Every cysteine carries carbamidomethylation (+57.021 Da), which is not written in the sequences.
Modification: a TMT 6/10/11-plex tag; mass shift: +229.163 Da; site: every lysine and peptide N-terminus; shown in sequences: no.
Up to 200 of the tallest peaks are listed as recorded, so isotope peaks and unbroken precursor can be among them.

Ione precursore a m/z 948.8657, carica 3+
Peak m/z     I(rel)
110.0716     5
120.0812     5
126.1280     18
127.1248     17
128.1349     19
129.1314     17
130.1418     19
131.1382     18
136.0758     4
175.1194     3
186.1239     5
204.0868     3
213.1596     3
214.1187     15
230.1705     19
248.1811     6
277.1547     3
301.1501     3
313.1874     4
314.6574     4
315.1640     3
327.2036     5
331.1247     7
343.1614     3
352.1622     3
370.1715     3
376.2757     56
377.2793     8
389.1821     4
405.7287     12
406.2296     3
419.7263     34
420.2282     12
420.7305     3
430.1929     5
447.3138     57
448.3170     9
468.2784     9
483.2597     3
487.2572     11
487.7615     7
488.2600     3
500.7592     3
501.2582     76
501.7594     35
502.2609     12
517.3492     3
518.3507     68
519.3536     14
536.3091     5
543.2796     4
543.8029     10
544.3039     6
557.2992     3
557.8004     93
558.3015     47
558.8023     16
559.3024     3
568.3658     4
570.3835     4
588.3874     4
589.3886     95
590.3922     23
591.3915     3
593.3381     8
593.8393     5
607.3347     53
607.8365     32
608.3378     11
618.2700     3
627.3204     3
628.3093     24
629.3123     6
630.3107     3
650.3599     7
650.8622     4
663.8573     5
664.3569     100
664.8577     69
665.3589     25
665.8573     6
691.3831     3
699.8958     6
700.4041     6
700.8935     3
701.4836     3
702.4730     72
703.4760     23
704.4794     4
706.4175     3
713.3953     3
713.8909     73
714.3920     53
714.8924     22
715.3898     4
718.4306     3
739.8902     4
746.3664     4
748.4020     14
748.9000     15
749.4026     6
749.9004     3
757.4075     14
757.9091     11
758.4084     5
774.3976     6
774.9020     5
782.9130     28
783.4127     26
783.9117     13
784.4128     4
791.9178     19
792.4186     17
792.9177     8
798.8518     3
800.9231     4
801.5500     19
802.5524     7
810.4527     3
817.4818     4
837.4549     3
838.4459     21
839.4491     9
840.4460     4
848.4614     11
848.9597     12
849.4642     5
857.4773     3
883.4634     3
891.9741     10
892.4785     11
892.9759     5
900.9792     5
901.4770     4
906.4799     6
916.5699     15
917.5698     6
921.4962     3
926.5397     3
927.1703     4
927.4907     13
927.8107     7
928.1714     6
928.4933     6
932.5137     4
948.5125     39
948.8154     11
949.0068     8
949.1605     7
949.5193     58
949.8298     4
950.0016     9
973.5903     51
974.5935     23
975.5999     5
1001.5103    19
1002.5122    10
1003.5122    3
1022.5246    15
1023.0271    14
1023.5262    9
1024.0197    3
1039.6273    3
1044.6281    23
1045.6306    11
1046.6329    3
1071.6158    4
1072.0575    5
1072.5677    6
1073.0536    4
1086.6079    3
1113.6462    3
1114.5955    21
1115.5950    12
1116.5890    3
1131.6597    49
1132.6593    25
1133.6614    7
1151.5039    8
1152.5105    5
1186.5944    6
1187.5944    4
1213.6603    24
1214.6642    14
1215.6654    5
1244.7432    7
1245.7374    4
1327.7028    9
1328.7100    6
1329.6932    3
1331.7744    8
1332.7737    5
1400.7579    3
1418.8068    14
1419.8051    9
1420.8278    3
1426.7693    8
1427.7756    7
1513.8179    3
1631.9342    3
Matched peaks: 664.3569: b9++, 589.3886: y4+, 557.8004: b7++, 501.2582: b6++, 713.8909: b10++, 702.4730: y5+, 664.8577: b9++ M+1, 518.3507: y3+, 447.3138: y2+, 376.2757: y1+, 714.3920: b10++ M+1, 607.3347: b8++, 973.5903: y8+, 1131.6597: y10+, 558.3015: b7++ M+1, 501.7594: b6++ M+1, 419.7263: b5++, 607.8365: b8++ M+1, 1132.6593: y10+ M+1, 665.3589: b9++ M+2, 628.3093: b3+, 1213.6603: b8+, 590.3922: y4+ M+1, 1044.6281: y9+, 974.5935: y8+ M+1, 703.4760: y5+ M+1, 714.8924: b10++ M+2, 838.4459: b5+, 1114.5955: b7+, 791.9178: b12-H2O++, 1001.5103: b6+, 130.1418: reporter ion, 128.1349: reporter ion, 230.1705: whole tag, 131.1382: reporter ion, 126.1280: reporter ion, 129.1314: reporter ion, 792.4186: b12-H2O++ M+1, 127.1248: reporter ion, 558.8023: b7++ M+2, 1022.5246: b17++, 748.9000: b11-NH3++, 916.5699: y7+, 214.1187: internal-VN, 519.3536: y3+ M+1, 1418.8068: y13+, 757.4075: b11++, 1214.6642: b8+ M+1, 748.4020: b11-H2O++, 1023.0271: b17++ M+1, 927.4907: b15-H2O++, 420.2282: b5++ M+1, 848.9597: b13-H2O++ M+1, 502.2609: b6++ M+2, 1115.5950: b7+ M+1, 892.4785: b14-H2O++ M+1, 848.4614: b13-H2O++, 1045.6306: y9+ M+1, 608.3378: b8++ M+2, 757.9091: b11++ M+1, 891.9741: b14-H2O++, 1002.5122: b6+ M+1, 1327.7028: b9+, 448.3170: y2+ M+1, 468.2784: b2+, 839.4491: b5+ M+1, 1419.8051: y13+ M+1, 1023.5262: b17++ M+2, 1426.7693: b10+, 1331.7744: y12+, 377.2793: y1+ M+1, 792.9177: b12-H2O++ M+2, 331.1247: internal-SAGD, 1133.6614: y10+ M+2, 1244.7432: y11+, 1427.7756: b10+ M+1, 749.4026: b11-NH3++ M+1, 629.3123: b3+ M+1, 1328.7100: b9+ M+1, 917.5698: y7+ M+1, 700.4041: internal-PIYLVN, 665.8573: b9++ M+3, 1072.5677: b18++ M+1, 849.4642: b13-H2O++ M+2, 892.9759: b14-H2O++ M+2, 758.4084: b11++ M+2, 1215.6654: b8+ M+2, 900.9792: b14++, 186.1239: internal-VN-CO, 110.0716: imm(H), 975.5999: y8+ M+2, 1332.7737: y12+ M+1, 1072.0575: b18++, 327.2036: internal-LVN, 715.3898: b10++ M+3, 136.0758: imm(Y), 1245.7374: y11+ M+1, 314.6574: b3++, 840.4460: b5+ M+2, 800.9231: b12++, 313.1874: internal-VNV, 704.4794: y5+ M+2, 901.4770: b14++ M+1, 1116.5890: b7+ M+2, 1113.6462: y10-H2O+, 810.4527: a5+, 1003.5122: b6+ M+2, 1046.6329: y9+ M+2, 591.3915: y4+ M+2, 420.7305: b5++ M+2, 630.3107: b3+ M+2, 1631.9342: y15+, 1024.0197: b17++ M+3, 277.1547: internal-IY, 559.3024: b7++ M+3, 213.1596: internal-LV, 749.9004: b11-NH3++ M+2, 301.1501: internal-NVS, 1513.8179: b11+, 343.1614: internal-AGDV
Matches:
1. THCPIYLVNVSSISAGDVIAAAK, probability 0.99
Modifications: only the fixed ones
Formula: C121[13C]8H212N30[15N]2O37S
Mass error: +4.6 ppm
Matched intensity: 80%
Bond coverage: 20 of 22
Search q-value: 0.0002
From protein: Dihydropyrimidinase-related protein 5 (Dpysl5, Q9JHU0)
Protein's organism: Rattus norvegicus

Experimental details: The sample was sourced from Rattus norvegicus. Sample details: material: adenohypophysis; multiplexed conditions: negative control and GnRH (gonadorelin) treated. The protein sample was treated with trypsin for digestion. Instrument: Q Exactive HF; fragmentation: HCD.